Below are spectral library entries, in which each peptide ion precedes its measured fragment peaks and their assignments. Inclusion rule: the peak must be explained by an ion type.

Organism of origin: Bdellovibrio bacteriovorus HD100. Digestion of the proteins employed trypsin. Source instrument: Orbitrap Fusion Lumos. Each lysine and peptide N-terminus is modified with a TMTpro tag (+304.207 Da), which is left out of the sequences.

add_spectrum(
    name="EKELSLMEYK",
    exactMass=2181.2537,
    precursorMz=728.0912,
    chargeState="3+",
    mzs=[305.213, 406.262, 434.254, 451.319, 498.305, 554.846, 589.360, 598.359, 614.380, 654.902, 720.423, 743.423, 784.945, 874.465],
    intensities=[244, 180, 182, 999, 278, 180, 167, 531, 472, 403, 261, 209, 408, 443],
    annotation=["intact tag", "a1", "b1", "y1", "b3++", "b4++", "b5-H2O++", "b5++", "y2", "b6++", "b7++", "y3", "b8++", "y4"]
)
Certainty: high, 99%

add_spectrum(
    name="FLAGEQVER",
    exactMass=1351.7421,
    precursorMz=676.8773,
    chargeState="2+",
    mzs=[287.134, 304.160, 305.214, 386.201, 424.287, 452.282, 513.275, 531.286, 537.370, 565.366, 636.404, 668.370, 693.425, 717.349, 788.392, 794.473, 822.467, 901.473, 922.528, 950.524],
    intensities=[191, 165, 309, 179, 438, 999, 76, 839, 81, 701, 676, 216, 504, 350, 367, 103, 555, 440, 89, 375],
    annotation=["y2-NH3", "y2", "intact tag", "y3-NH3", "a1", "b1", "y4-H2O", "y4", "a2", "b2", "b3", "prec-NH3++", "b4", "y6", "y7", "a5", "b5", "y8", "a6", "b6"]
)
Certainty: high, 99%

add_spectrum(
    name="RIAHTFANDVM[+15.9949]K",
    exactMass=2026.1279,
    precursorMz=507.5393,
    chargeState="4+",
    mzs=[110.071, 267.681, 299.681, 305.214, 323.223, 344.208, 391.750, 433.267, 442.272, 444.242, 451.320, 515.808, 534.356, 551.328, 598.355, 608.350, 657.348, 665.862],
    intensities=[255, 146, 51, 214, 138, 70, 173, 113, 210, 137, 636, 267, 336, 218, 318, 212, 104, 999],
    annotation=["immonium H", "y2-CH4SO++", "y2++", "intact tag", "b3++", "b6+++", "b4++", "b5-H2O++", "b5++", "b9+++", "y1", "b6++", "y2-CH4SO", "b7++", "y2", "b8++", "b9-NH3++", "b9++"]
)
Certainty: high, 99%

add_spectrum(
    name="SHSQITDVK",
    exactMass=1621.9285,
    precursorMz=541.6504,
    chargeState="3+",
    mzs=[110.071, 216.098, 265.156, 299.667, 308.672, 363.696, 372.701, 392.246, 429.243, 451.319, 470.762, 501.309, 511.294, 528.273, 529.305, 537.282, 550.388, 598.325, 616.337, 665.414, 716.402, 726.388, 744.395, 748.449, 766.462, 879.548, 1056.525],
    intensities=[260, 87, 299, 273, 373, 999, 843, 221, 183, 751, 96, 84, 84, 129, 330, 162, 517, 218, 346, 380, 29, 49, 101, 32, 600, 156, 36],
    annotation=["immonium H", "int(SQ)", "b2++", "b3-H2O++", "b3++", "b4-H2O++", "b4++", "b1", "b5++", "y1", "b6-H2O++", "a2", "b2-H2O", "b7-H2O++", "b2", "b7++", "y2", "b3-H2O", "b3", "y3", "a4", "b4-H2O", "b4", "y4-H2O", "y4", "y5", "b7-NH3"]
)
Certainty: high, 99%

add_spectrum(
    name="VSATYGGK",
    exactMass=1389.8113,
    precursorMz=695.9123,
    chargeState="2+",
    mzs=[305.214, 376.288, 404.282, 451.321, 463.321, 491.314, 508.341, 534.357, 544.341, 562.351, 565.362, 645.391, 663.399, 686.910, 728.426, 808.451, 829.474, 883.489, 900.510, 940.509, 969.534, 987.542],
    intensities=[400, 409, 999, 266, 49, 382, 266, 59, 70, 395, 663, 103, 510, 221, 573, 140, 369, 184, 253, 135, 51, 850],
    annotation=["intact tag", "a1", "b1", "y1", "a2", "b2", "y2", "a3", "b3-H2O", "b3", "y3", "b4-H2O", "b4", "prec-H2O++", "y4", "b5-H2O", "y5", "b6", "y6", "b7", "y7-H2O", "y7"]
)
Certainty: high, 99%